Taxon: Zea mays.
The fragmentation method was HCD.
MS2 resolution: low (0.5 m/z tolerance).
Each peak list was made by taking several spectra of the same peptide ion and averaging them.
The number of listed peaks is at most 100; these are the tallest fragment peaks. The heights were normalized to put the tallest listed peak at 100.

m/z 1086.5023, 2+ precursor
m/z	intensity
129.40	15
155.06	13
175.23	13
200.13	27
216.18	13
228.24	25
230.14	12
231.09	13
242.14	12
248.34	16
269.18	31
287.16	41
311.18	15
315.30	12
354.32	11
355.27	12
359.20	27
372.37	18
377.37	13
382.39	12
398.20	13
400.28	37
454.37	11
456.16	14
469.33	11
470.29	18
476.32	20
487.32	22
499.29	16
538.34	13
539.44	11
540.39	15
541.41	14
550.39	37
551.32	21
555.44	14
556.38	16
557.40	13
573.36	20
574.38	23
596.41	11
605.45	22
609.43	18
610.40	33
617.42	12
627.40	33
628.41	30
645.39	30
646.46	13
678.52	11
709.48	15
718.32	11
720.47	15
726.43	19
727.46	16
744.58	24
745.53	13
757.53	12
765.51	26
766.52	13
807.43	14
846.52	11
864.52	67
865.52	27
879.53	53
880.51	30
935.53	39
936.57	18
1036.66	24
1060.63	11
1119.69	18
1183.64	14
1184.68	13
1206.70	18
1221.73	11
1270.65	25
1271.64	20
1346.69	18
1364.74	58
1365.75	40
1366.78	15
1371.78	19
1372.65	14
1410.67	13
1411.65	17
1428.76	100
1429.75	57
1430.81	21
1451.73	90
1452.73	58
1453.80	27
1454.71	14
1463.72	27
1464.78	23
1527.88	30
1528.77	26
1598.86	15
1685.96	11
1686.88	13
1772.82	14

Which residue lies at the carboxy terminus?
Lysine [K].

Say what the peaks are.
m/z 248.34: y2
m/z 377.37: y3
m/z 476.32: y4
m/z 605.45: y5
m/z 720.47: y6
m/z 807.43: y7
m/z 864.52: y8
m/z 935.53: y9
m/z 1036.66: y10
m/z 1183.64: y11
m/z 1270.65: y12
m/z 1371.78: y13
m/z 1428.76: y14
m/z 1527.88: y15
m/z 1598.86: y16
m/z 1685.96: y17
m/z 1772.82: y18
m/z 287.16: b3
m/z 400.28: b4
m/z 487.32: b5
m/z 574.38: b6
m/z 645.39: b7
m/z 744.58: b8
m/z 846.52: y8-H2O
m/z 1410.67: y14-H2O
m/z 1411.65: y14-NH3
m/z 269.18: b3-H2O
m/z 382.39: b4-H2O
m/z 469.33: b5-H2O
m/z 470.29: b5-NH3
m/z 556.38: b6-H2O
m/z 627.40: b7-H2O
m/z 726.43: b8-H2O
m/z 372.37: a4
m/z 617.42: a7
m/z 646.46: b7 13C
m/z 745.53: b8 13C
m/z 865.52: y8 13C
m/z 936.57: y9 13C
m/z 1271.64: y12 13C
m/z 1372.65: y13 13C
m/z 1429.75: y14 13C
m/z 1528.77: y15 13C
m/z 1686.88: y17 13C

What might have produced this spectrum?
ATNISSAVGTSM(ox)TAGSDEVETK
Chance of being right: 99%

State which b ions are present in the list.
b3, b4, b5, b6, b7 and b8.

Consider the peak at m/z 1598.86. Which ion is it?
m/z 1598.86 is identified as y16, representing the last 16 residues (AVGTSMTAGSDEVETK), charge 1+.

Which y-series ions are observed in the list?
y2, y3, y4, y5, y6, y7, y8, y9, y10, y11, y12, y13, y14, y15, y16, y17 and y18.

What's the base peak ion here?
m/z 1428.76 is due to y14, that is, the last 14 residues (GTSMTAGSDEVETK), charge 1+.